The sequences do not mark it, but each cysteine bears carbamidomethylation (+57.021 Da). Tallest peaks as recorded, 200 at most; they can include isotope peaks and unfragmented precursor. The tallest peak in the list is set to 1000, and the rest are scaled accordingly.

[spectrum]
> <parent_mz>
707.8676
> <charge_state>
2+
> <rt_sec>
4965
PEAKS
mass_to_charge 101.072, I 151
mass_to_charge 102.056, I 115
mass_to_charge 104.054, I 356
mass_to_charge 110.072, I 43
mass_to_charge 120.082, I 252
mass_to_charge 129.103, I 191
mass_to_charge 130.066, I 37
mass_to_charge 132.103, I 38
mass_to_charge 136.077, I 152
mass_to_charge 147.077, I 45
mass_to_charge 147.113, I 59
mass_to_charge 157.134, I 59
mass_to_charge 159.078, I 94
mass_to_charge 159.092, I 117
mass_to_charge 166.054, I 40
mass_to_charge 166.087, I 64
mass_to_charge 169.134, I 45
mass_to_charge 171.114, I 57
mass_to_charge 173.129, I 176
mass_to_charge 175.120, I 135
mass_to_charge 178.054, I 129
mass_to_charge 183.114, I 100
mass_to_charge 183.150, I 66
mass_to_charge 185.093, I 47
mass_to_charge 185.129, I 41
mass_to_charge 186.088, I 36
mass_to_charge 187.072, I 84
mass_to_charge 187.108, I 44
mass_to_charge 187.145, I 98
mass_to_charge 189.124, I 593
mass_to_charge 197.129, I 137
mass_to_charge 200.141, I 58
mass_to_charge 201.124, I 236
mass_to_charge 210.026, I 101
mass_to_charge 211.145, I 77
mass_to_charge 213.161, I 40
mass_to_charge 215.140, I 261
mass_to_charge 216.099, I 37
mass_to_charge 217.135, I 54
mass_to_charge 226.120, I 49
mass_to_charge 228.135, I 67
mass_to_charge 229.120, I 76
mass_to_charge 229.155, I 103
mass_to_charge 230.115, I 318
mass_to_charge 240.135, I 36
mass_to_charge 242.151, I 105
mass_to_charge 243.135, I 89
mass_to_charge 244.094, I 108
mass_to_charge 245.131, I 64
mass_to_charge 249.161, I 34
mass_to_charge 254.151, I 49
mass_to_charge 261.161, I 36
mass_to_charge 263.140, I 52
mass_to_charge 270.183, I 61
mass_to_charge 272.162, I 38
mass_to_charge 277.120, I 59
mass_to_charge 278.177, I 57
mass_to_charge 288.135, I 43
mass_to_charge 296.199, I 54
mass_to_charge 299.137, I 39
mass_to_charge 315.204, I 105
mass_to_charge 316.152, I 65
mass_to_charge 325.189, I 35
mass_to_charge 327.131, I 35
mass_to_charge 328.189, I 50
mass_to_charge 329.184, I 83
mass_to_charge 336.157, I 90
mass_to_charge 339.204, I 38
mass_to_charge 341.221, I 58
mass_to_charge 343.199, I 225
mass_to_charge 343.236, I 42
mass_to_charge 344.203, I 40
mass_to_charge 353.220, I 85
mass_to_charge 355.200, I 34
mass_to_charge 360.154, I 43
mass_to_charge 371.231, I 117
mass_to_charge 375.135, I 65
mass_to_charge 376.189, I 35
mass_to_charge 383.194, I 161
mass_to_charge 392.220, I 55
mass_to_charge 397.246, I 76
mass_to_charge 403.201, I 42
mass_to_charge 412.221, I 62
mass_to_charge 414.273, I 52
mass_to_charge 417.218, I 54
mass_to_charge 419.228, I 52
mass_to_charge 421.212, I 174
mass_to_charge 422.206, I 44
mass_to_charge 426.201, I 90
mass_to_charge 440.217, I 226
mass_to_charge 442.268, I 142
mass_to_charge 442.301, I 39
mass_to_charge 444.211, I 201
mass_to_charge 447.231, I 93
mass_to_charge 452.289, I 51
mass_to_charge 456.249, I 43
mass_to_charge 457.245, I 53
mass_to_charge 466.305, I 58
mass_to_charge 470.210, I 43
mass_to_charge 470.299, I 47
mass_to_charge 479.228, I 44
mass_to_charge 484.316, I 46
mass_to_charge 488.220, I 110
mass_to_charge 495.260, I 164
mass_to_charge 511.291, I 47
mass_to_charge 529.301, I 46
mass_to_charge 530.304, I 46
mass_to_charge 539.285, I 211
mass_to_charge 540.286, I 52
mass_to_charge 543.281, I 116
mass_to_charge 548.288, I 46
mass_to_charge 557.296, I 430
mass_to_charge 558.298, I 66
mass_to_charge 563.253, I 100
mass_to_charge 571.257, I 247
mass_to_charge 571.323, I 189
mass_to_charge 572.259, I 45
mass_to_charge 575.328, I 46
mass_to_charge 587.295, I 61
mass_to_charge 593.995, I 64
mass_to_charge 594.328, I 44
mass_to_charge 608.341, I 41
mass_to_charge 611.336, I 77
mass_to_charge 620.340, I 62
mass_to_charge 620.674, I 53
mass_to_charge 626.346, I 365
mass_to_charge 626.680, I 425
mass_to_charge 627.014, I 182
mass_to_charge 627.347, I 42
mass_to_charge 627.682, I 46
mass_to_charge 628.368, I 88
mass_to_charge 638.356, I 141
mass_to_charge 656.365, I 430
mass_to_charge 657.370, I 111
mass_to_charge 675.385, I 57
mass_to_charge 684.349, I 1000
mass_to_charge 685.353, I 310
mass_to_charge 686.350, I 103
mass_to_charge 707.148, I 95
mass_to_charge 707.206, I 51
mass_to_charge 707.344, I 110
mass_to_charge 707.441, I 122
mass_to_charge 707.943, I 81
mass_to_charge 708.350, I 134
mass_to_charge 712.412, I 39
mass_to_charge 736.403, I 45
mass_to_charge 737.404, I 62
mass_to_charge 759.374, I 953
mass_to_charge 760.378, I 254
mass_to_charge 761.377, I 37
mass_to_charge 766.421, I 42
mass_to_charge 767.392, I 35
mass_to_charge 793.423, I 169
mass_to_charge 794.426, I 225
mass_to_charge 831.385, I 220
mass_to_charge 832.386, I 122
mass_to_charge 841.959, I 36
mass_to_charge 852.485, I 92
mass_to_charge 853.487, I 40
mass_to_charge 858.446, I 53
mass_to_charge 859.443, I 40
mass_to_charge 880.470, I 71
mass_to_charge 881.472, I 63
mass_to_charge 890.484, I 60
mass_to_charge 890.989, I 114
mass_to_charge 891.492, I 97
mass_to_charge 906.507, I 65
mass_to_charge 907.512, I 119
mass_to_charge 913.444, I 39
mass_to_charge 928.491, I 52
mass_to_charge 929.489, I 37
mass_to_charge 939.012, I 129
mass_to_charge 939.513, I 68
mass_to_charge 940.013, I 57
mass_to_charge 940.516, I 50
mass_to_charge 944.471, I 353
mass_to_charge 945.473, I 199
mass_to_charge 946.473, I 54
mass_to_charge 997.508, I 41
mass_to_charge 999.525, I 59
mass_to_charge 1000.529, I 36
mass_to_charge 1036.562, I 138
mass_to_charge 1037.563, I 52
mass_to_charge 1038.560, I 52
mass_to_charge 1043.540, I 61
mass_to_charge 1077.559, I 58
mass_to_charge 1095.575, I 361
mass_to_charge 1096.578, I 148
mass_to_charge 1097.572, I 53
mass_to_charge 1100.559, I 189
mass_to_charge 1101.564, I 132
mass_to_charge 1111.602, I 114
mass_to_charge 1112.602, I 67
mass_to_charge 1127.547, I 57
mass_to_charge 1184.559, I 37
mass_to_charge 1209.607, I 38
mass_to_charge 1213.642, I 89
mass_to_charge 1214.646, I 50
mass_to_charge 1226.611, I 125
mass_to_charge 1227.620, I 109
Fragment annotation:
- y(8), 759.374
- y(2), 189.124
- b(6), 557.296
- b(7), 656.365
- b(12), 1095.575
- immonium M, 104.054
- b(3), 230.115
- y(8)+i, 760.378
- internal-PVGEGM, 571.257
- internal-PVGEG, 440.217
- b(4), 343.199
- b(6)-H2O, 539.285
- internal-PVGE, 383.194
- b(12)+i, 1096.578
- b(5), 442.268
- b(7)-H2O, 638.356
- b(13), 1226.611
- immonium E, 102.056
- b(7)+i, 657.370
- y(5)-H2O, 488.220
- b(13)+i, 1227.620
- internal-GEG, 244.094
- a(4), 315.204
- internal-GAI, 242.151
- y(6), 563.253
- b(2), 159.078
- b(9), 852.485
- a(7), 628.368
- internal-VPVG, 353.220
- b(6)+i, 558.298
- internal-GEGM, 375.135
- internal-GAIV, 341.221
- b(12)-H2O, 1077.559
- y(2)-H2O, 171.114
- internal-VPV, 296.199
- y(9), 858.446
- b(12)+2i, 1097.572
- b(6)-H2O+i, 540.286
- b(11), 1038.560
- a(5), 414.273
- internal-IVD, 328.189
- internal-PVG, 254.151
- a(6), 529.301
- internal-PVGEGM+i, 572.259
- b(4)+i, 344.203
- b(9)+i, 853.487
- y(9)+i, 859.443
- y(8)+2i, 761.377
- b(4)-H2O, 325.189
Top candidate: TGAIVDVPVGEGMLG, 0.99
Modifications: none
Calculated monoisotopic mass: 1413.7174 Da
Precursor error: +2.3 ppm
Intensity explained: 35%
Bond coverage: 10 of 14
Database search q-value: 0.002
Measured neutral mass: 1413.721 Da
Peptide ends: one end was not made by the enzyme
Order taken from the database: T1-G2, P8-V9, G10-E11, L14-G15

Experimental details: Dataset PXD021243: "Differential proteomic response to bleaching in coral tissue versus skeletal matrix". Conditions of this sample: organism: Montipora capitata; material: skeletal matrix; treatment: non-bleached. Cleaved with trypsin. Instrument and fragmentation method: Q Exactive, HCD.